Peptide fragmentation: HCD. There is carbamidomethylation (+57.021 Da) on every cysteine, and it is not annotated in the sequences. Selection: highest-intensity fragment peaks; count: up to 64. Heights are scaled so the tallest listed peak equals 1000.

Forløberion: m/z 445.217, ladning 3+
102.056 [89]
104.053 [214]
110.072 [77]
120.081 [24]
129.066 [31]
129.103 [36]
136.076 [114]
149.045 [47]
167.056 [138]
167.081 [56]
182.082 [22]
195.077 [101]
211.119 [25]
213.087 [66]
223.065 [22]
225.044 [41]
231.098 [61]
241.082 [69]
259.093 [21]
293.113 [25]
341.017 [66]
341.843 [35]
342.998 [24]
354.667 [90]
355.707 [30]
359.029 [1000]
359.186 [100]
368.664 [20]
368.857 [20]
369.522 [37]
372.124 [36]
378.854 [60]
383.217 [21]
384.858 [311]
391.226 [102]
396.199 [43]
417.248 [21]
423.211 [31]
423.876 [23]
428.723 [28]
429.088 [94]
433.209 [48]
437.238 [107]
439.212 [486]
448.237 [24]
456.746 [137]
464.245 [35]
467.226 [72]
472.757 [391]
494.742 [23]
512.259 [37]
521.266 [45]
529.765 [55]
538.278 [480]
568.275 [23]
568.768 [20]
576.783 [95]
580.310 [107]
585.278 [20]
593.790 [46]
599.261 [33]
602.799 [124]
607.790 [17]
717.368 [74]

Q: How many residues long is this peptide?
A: The peptide is 10 residues long.

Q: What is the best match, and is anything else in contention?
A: EEMARHLREY
Estimated confidence: 90%

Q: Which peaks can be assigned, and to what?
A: 439.212 parent-H2O+++, 538.278 y8++, 472.757 y7++, 104.053 M immonium, 602.799 y9++, 136.076 Y immonium, 437.238 y6++, 580.310 y4, 359.186 y5++, 576.783 b9++, 102.056 a1, 110.072 H immonium, 717.368 y5, 467.226 y3, 241.082 b2-H2O, 231.098 a2, 529.765 y8-NH3++, 593.790 y9-H2O++, 512.259 b8++, 372.124 b3-H2O, 464.245 y7-NH3++, 599.261 b5-H2O, 428.723 y6-NH3++, 293.113 y2-H2O, 568.275 b9-NH3++, 182.082 y1, 259.093 b2, 368.664 b6-H2O++

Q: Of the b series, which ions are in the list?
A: b2, b8 and b9.

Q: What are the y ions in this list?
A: y1, y3, y4, y5, y6, y7, y8 and y9.

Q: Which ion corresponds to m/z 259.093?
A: What appears at m/z 259.093 is b2, namely the first 2 residues (EE), charge 1+.